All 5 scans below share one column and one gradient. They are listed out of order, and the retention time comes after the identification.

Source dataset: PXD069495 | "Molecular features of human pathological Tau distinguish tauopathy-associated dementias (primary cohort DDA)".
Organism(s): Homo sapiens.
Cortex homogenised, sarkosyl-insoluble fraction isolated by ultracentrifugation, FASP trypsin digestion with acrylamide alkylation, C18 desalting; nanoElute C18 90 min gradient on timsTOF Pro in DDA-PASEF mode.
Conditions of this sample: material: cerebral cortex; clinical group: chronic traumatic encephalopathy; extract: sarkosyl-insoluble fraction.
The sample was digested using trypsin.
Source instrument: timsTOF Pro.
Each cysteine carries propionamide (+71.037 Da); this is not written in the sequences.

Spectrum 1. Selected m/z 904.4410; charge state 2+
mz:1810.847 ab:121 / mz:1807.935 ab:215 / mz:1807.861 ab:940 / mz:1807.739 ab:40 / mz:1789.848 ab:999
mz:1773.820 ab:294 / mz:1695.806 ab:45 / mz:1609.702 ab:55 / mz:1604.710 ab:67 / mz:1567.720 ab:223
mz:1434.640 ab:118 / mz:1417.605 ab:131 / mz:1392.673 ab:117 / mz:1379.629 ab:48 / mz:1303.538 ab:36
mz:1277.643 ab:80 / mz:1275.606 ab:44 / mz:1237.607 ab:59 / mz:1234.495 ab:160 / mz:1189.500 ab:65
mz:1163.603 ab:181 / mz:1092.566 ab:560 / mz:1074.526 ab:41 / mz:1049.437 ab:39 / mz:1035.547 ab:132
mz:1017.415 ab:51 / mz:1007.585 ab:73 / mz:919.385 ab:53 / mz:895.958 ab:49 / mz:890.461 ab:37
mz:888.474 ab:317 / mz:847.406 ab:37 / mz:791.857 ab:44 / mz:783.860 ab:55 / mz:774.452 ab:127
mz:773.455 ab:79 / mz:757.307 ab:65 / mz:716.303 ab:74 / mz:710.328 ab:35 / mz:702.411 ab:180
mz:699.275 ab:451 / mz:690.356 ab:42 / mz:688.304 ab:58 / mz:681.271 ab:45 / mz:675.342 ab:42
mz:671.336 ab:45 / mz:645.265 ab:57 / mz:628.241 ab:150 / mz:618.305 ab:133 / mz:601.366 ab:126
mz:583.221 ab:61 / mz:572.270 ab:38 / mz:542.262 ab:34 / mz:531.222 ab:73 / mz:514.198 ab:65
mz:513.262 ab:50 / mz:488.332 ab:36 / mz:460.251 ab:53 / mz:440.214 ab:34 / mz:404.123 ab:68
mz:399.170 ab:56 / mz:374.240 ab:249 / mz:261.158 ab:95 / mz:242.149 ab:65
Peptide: QLCDNAGFDATNILNK 99%
Identified fragments:
mz:1810.847 ab:121 = ? / mz:1807.935 ab:215 = ? / mz:1807.861 ab:940 = parent / mz:1807.739 ab:40 = ? / mz:1789.848 ab:999 = ?
mz:1773.820 ab:294 = ? / mz:1695.806 ab:45 = ? / mz:1609.702 ab:55 = ? / mz:1604.710 ab:67 = ? / mz:1567.720 ab:223 = ?
mz:1434.640 ab:118 = b13 / mz:1417.605 ab:131 = b13-NH3 / mz:1392.673 ab:117 = y13 / mz:1379.629 ab:48 = ? / mz:1303.538 ab:36 = b12-H2O
mz:1277.643 ab:80 = y12 / mz:1275.606 ab:44 = ? / mz:1237.607 ab:59 = ? / mz:1234.495 ab:160 = ? / mz:1189.500 ab:65 = b11-H2O
mz:1163.603 ab:181 = y11 / mz:1092.566 ab:560 = y10 / mz:1074.526 ab:41 = ? / mz:1049.437 ab:39 = ? / mz:1035.547 ab:132 = y9
mz:1017.415 ab:51 = b9-H2O / mz:1007.585 ab:73 = ? / mz:919.385 ab:53 = ? / mz:895.958 ab:49 = ? / mz:890.461 ab:37 = ?
mz:888.474 ab:317 = y8 / mz:847.406 ab:37 = ? / mz:791.857 ab:44 = ? / mz:783.860 ab:55 = y14(2+) / mz:774.452 ab:127 = ?
mz:773.455 ab:79 = y7 / mz:757.307 ab:65 = ? / mz:716.303 ab:74 = b6 / mz:710.328 ab:35 = ? / mz:702.411 ab:180 = y6
mz:699.275 ab:451 = b6-NH3 / mz:690.356 ab:42 = ? / mz:688.304 ab:58 = a6 / mz:681.271 ab:45 = ? / mz:675.342 ab:42 = ?
mz:671.336 ab:45 = ? / mz:645.265 ab:57 = b5 / mz:628.241 ab:150 = b5-NH3 / mz:618.305 ab:133 = ? / mz:601.366 ab:126 = y5
mz:583.221 ab:61 = ? / mz:572.270 ab:38 = ? / mz:542.262 ab:34 = ? / mz:531.222 ab:73 = b4 / mz:514.198 ab:65 = b4-NH3
mz:513.262 ab:50 = ? / mz:488.332 ab:36 = ? / mz:460.251 ab:53 = ? / mz:440.214 ab:34 = ? / mz:404.123 ab:68 = internal-CDN
mz:399.170 ab:56 = b3-NH3 / mz:374.240 ab:249 = y3 / mz:261.158 ab:95 = y2 / mz:242.149 ab:65 = b2
RT: 64.1 min

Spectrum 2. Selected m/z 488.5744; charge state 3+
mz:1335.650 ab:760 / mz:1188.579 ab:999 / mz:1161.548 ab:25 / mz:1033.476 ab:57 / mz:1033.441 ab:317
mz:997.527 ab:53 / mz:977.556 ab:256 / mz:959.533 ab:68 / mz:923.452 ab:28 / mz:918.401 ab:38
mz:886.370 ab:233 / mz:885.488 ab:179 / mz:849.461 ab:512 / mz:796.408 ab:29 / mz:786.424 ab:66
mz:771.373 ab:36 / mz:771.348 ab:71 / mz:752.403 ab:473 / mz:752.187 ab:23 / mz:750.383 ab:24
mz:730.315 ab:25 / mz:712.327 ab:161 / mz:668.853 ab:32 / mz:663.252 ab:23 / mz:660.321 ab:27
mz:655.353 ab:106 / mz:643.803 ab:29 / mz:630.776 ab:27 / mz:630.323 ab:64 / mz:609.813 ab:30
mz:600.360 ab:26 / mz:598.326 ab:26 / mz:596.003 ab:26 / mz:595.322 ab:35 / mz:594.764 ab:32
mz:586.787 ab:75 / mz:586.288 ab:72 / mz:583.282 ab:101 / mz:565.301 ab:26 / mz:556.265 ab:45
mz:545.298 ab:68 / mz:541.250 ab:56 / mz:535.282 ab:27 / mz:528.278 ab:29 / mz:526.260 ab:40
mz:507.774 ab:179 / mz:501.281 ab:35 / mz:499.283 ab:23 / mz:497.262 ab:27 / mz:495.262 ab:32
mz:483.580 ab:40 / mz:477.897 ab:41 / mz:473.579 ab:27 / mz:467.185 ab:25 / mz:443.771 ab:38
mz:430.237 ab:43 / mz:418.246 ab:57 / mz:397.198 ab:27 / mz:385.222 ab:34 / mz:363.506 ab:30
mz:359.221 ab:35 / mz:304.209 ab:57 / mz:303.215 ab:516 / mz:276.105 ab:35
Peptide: GAFCEVRPDDKR 99%
Identified fragments:
mz:1335.650 ab:760 = y10 / mz:1188.579 ab:999 = y9 / mz:1161.548 ab:25 = ? / mz:1033.476 ab:57 = ? / mz:1033.441 ab:317 = ?
mz:997.527 ab:53 = ? / mz:977.556 ab:256 = ? / mz:959.533 ab:68 = ? / mz:923.452 ab:28 = ? / mz:918.401 ab:38 = ?
mz:886.370 ab:233 = ? / mz:885.488 ab:179 = y7 / mz:849.461 ab:512 = ? / mz:796.408 ab:29 = ? / mz:786.424 ab:66 = y6
mz:771.373 ab:36 = ? / mz:771.348 ab:71 = ? / mz:752.403 ab:473 = ? / mz:752.187 ab:23 = ? / mz:750.383 ab:24 = ?
mz:730.315 ab:25 = ? / mz:712.327 ab:161 = ? / mz:668.853 ab:32 = ? / mz:663.252 ab:23 = ? / mz:660.321 ab:27 = ?
mz:655.353 ab:106 = ? / mz:643.803 ab:29 = ? / mz:630.776 ab:27 = ? / mz:630.323 ab:64 = y5 / mz:609.813 ab:30 = ?
mz:600.360 ab:26 = ? / mz:598.326 ab:26 = ? / mz:596.003 ab:26 = ? / mz:595.322 ab:35 = ? / mz:594.764 ab:32 = ?
mz:586.787 ab:75 = y9-NH3(2+) isotope / mz:586.288 ab:72 = y9-NH3(2+) / mz:583.282 ab:101 = ? / mz:565.301 ab:26 = ? / mz:556.265 ab:45 = ?
mz:545.298 ab:68 = ? / mz:541.250 ab:56 = ? / mz:535.282 ab:27 = ? / mz:528.278 ab:29 = ? / mz:526.260 ab:40 = ?
mz:507.774 ab:179 = y8(2+) / mz:501.281 ab:35 = ? / mz:499.283 ab:23 = ? / mz:497.262 ab:27 = ? / mz:495.262 ab:32 = ?
mz:483.580 ab:40 = ? / mz:477.897 ab:41 = ? / mz:473.579 ab:27 = ? / mz:467.185 ab:25 = ? / mz:443.771 ab:38 = ?
mz:430.237 ab:43 = ? / mz:418.246 ab:57 = y3 / mz:397.198 ab:27 = ? / mz:385.222 ab:34 = internal-EVR / mz:363.506 ab:30 = ?
mz:359.221 ab:35 = ? / mz:304.209 ab:57 = ? / mz:303.215 ab:516 = y2 / mz:276.105 ab:35 = ?
RT: 17.5 min

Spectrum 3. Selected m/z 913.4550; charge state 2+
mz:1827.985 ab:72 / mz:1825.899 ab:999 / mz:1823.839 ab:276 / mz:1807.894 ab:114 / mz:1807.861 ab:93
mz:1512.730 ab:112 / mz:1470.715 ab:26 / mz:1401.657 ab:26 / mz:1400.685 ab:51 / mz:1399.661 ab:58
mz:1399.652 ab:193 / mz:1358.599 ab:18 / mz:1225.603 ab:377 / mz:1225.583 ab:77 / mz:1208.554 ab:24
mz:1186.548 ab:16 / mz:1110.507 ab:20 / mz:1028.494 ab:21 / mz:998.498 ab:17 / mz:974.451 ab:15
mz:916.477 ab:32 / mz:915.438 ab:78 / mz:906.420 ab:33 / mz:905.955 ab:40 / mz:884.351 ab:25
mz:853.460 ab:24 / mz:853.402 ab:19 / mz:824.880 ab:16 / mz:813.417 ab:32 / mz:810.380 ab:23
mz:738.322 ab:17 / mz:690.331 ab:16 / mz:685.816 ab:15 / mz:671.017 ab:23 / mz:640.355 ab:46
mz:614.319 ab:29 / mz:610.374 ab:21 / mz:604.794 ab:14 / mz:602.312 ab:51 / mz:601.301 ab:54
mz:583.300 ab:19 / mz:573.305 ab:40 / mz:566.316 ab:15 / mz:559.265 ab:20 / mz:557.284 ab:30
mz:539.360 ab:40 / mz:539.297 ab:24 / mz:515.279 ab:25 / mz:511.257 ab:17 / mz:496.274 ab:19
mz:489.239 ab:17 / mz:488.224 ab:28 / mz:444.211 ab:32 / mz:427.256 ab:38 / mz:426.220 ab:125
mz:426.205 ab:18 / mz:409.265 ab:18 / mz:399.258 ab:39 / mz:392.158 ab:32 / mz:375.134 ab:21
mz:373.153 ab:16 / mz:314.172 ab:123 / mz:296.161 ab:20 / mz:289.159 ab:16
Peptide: EALICPTCNVTIHNR 99%
Identified fragments:
mz:1827.985 ab:72 = ? / mz:1825.899 ab:999 = parent / mz:1823.839 ab:276 = ? / mz:1807.894 ab:114 = ? / mz:1807.861 ab:93 = ?
mz:1512.730 ab:112 = y12 / mz:1470.715 ab:26 = ? / mz:1401.657 ab:26 = ? / mz:1400.685 ab:51 = b12 / mz:1399.661 ab:58 = y11
mz:1399.652 ab:193 = ? / mz:1358.599 ab:18 = ? / mz:1225.603 ab:377 = y10 / mz:1225.583 ab:77 = ? / mz:1208.554 ab:24 = ?
mz:1186.548 ab:16 = b10 / mz:1110.507 ab:20 = ? / mz:1028.494 ab:21 = ? / mz:998.498 ab:17 = ? / mz:974.451 ab:15 = ?
mz:916.477 ab:32 = ? / mz:915.438 ab:78 = ? / mz:906.420 ab:33 = ? / mz:905.955 ab:40 = ? / mz:884.351 ab:25 = ?
mz:853.460 ab:24 = y7 / mz:853.402 ab:19 = ? / mz:824.880 ab:16 = ? / mz:813.417 ab:32 = y13(2+) / mz:810.380 ab:23 = ?
mz:738.322 ab:17 = ? / mz:690.331 ab:16 = ? / mz:685.816 ab:15 = ? / mz:671.017 ab:23 = ? / mz:640.355 ab:46 = y5
mz:614.319 ab:29 = ? / mz:610.374 ab:21 = ? / mz:604.794 ab:14 = y10-NH3(2+) / mz:602.312 ab:51 = ? / mz:601.301 ab:54 = b5
mz:583.300 ab:19 = b5-H2O / mz:573.305 ab:40 = a5 / mz:566.316 ab:15 = ? / mz:559.265 ab:20 = ? / mz:557.284 ab:30 = ?
mz:539.360 ab:40 = ? / mz:539.297 ab:24 = y4 / mz:515.279 ab:25 = ? / mz:511.257 ab:17 = ? / mz:496.274 ab:19 = ?
mz:489.239 ab:17 = ? / mz:488.224 ab:28 = ? / mz:444.211 ab:32 = ? / mz:427.256 ab:38 = b4 / mz:426.220 ab:125 = y3
mz:426.205 ab:18 = ? / mz:409.265 ab:18 = ? / mz:399.258 ab:39 = a4 / mz:392.158 ab:32 = ? / mz:375.134 ab:21 = ?
mz:373.153 ab:16 = internal-CPT / mz:314.172 ab:123 = b3 / mz:296.161 ab:20 = b3-H2O / mz:289.159 ab:16 = y2
RT: 43.7 min

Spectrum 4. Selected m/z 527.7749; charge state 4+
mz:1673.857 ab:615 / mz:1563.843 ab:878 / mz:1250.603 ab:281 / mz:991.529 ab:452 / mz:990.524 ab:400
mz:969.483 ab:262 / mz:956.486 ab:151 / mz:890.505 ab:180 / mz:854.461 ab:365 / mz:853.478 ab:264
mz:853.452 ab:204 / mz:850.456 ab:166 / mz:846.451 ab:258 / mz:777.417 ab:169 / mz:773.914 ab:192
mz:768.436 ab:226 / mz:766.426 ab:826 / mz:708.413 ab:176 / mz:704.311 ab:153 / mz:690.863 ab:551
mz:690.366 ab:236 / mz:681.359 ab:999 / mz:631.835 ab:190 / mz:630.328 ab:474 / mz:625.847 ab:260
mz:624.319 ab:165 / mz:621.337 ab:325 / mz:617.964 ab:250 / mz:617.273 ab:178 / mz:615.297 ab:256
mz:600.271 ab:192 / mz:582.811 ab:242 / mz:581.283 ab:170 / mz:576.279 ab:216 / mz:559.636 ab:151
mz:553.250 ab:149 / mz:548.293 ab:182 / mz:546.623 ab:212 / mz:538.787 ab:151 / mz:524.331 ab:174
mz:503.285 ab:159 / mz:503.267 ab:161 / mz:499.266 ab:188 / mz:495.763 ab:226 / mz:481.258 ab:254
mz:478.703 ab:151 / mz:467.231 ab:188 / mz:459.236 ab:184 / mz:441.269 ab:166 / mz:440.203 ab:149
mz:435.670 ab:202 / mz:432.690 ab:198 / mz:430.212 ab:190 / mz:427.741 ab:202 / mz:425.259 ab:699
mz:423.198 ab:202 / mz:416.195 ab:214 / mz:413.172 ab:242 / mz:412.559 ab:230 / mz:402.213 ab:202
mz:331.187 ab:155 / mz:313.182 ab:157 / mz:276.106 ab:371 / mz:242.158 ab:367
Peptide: ECLQALEFLHSNQVIHR 99%
Identified fragments:
mz:1673.857 ab:615 = y14-H2O / mz:1563.843 ab:878 = y13 / mz:1250.603 ab:281 = ? / mz:991.529 ab:452 = y8 isotope / mz:990.524 ab:400 = y8
mz:969.483 ab:262 = ? / mz:956.486 ab:151 = ? / mz:890.505 ab:180 = ? / mz:854.461 ab:365 = ? / mz:853.478 ab:264 = ?
mz:853.452 ab:204 = y7 / mz:850.456 ab:166 = ? / mz:846.451 ab:258 = y14(2+) / mz:777.417 ab:169 = ? / mz:773.914 ab:192 = y13-NH3(2+)
mz:768.436 ab:226 = ? / mz:766.426 ab:826 = y6 / mz:708.413 ab:176 = ? / mz:704.311 ab:153 = ? / mz:690.863 ab:551 = ?
mz:690.366 ab:236 = y11(2+) / mz:681.359 ab:999 = y11-H2O(2+) / mz:631.835 ab:190 = ? / mz:630.328 ab:474 = ? / mz:625.847 ab:260 = y10(2+)
mz:624.319 ab:165 = ? / mz:621.337 ab:325 = ? / mz:617.964 ab:250 = ? / mz:617.273 ab:178 = ? / mz:615.297 ab:256 = ?
mz:600.271 ab:192 = ? / mz:582.811 ab:242 = ? / mz:581.283 ab:170 = ? / mz:576.279 ab:216 = ? / mz:559.636 ab:151 = ?
mz:553.250 ab:149 = ? / mz:548.293 ab:182 = ? / mz:546.623 ab:212 = ? / mz:538.787 ab:151 = ? / mz:524.331 ab:174 = y4
mz:503.285 ab:159 = internal-LEFL / mz:503.267 ab:161 = ? / mz:499.266 ab:188 = ? / mz:495.763 ab:226 = y8(2+) / mz:481.258 ab:254 = ?
mz:478.703 ab:151 = ? / mz:467.231 ab:188 = ? / mz:459.236 ab:184 = ? / mz:441.269 ab:166 = ? / mz:440.203 ab:149 = ?
mz:435.670 ab:202 = ? / mz:432.690 ab:198 = ? / mz:430.212 ab:190 = ? / mz:427.741 ab:202 = ? / mz:425.259 ab:699 = y3
mz:423.198 ab:202 = ? / mz:416.195 ab:214 = internal-CLQ / mz:413.172 ab:242 = ? / mz:412.559 ab:230 = ? / mz:402.213 ab:202 = ?
mz:331.187 ab:155 = ? / mz:313.182 ab:157 = ? / mz:276.106 ab:371 = a2 / mz:242.158 ab:367 = ?
RT: 64.1 min

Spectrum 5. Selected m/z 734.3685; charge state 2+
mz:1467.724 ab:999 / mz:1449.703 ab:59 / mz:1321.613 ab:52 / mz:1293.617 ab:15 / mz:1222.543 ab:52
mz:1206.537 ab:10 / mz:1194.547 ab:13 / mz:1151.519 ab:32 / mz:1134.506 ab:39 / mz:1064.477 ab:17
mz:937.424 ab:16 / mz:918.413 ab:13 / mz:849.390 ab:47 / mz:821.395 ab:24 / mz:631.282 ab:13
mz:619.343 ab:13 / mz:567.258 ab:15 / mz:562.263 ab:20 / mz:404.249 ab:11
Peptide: RFEECISQSAVK 99%
Identified fragments:
mz:1467.724 ab:999 = parent / mz:1449.703 ab:59 = ? / mz:1321.613 ab:52 = b11 / mz:1293.617 ab:15 = y11-H2O / mz:1222.543 ab:52 = b10
mz:1206.537 ab:10 = ? / mz:1194.547 ab:13 = a10 / mz:1151.519 ab:32 = b9 / mz:1134.506 ab:39 = b9-NH3 / mz:1064.477 ab:17 = b8
mz:937.424 ab:16 = ? / mz:918.413 ab:13 = b7-H2O / mz:849.390 ab:47 = b6 / mz:821.395 ab:24 = a6 / mz:631.282 ab:13 = ?
mz:619.343 ab:13 = y6 / mz:567.258 ab:15 = b9-H2O(2+) / mz:562.263 ab:20 = b4 / mz:404.249 ab:11 = y4
RT: 29.1 min